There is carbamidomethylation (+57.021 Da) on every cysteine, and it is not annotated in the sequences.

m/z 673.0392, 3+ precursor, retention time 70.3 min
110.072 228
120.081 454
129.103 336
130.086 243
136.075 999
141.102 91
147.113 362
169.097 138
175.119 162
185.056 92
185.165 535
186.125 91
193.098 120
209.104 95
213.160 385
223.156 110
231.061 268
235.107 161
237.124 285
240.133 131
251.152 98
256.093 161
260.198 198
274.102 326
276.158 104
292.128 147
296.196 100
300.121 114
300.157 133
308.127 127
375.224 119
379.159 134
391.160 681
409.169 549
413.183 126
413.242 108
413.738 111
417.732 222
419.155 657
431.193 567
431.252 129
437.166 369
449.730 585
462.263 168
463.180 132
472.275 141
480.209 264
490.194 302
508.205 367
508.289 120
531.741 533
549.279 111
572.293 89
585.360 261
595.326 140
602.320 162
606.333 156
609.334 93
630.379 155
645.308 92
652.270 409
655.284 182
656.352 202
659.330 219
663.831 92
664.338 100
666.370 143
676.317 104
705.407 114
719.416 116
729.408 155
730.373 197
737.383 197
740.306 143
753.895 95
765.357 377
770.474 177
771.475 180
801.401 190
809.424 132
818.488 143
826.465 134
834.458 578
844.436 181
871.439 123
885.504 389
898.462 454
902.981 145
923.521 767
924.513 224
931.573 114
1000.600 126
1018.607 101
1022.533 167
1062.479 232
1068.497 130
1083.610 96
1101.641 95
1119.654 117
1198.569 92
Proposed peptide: LVIGQHGLLSTPAASHIM[Oxidation]R
Confidence: 99%
Also possible: none
Modifications: oxidation on M18
Chemical formula: C88H149N27O25S
Precursor mass error: +0.9 ppm
Intensity explained: 25%
Residues the ladder does not order: L1-V2, I3-Q5, H6-G7, H16-M18
Annotated peaks: imm H at 110.072; y1 at 175.119; a2 at 185.165; b2 at 213.160; y8-CH4SO^2+ at 417.732; y8^2+ at 449.730; y4 at 572.293; y17^3+ at 602.320; b6-H2O at 630.379; y5 at 659.330; y6-CH4SO at 666.370; b7 at 705.407; y6 at 730.373; y14^2+ at 753.895; y7 at 801.401; y15-NH3^2+ at 809.424; b8 at 818.488; y8-CH4SO at 834.458; y8 at 898.462; y17^2+ at 902.981; b9 at 931.573; b10-H2O at 1000.600; b10 at 1018.607; y10-CH4SO at 1022.533; b11-H2O at 1101.641; b11 at 1119.654

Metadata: The protease used was trypsin. The data were collected using HCD fragmentation.